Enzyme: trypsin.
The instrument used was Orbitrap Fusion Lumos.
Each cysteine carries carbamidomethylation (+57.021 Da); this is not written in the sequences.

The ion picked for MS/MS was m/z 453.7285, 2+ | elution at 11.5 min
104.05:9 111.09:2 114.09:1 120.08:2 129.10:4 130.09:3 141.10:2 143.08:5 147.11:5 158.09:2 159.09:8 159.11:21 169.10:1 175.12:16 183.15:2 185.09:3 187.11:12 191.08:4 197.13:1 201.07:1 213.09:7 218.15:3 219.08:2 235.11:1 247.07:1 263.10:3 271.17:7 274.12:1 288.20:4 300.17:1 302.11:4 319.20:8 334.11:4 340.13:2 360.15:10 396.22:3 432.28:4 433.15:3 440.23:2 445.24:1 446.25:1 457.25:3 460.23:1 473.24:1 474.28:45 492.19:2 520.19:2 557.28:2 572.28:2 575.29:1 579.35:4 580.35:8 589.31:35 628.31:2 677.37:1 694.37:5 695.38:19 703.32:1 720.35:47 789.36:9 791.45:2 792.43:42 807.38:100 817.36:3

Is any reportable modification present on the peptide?
No, nothing to report.

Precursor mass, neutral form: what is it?
A neutral mass of 905.442 Da follows from (m/z − 1.00728) × 2.

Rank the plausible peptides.
1. VSMDWLR (99%)

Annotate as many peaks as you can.
104.05	immonium M
158.09	y1-NH3
159.09	immonium W
159.11	a2
169.10	b2-H2O
175.12	y1
187.11	b2
191.08	internal SM-CO
201.07	internal SM-H2O
219.08	internal SM
247.07	internal MD
271.17	y2-NH3
274.12	internal DW-CO
288.20	y2
300.17	internal WL
302.11	internal DW
334.11	internal SMD
433.15	internal MDW
457.25	y3-NH3
474.28	y3
520.19	internal SMDW
572.28	y4-NH3
589.31	y4
703.32	y5-NH3
720.35	y5
789.36	y6-H2O
807.38	y6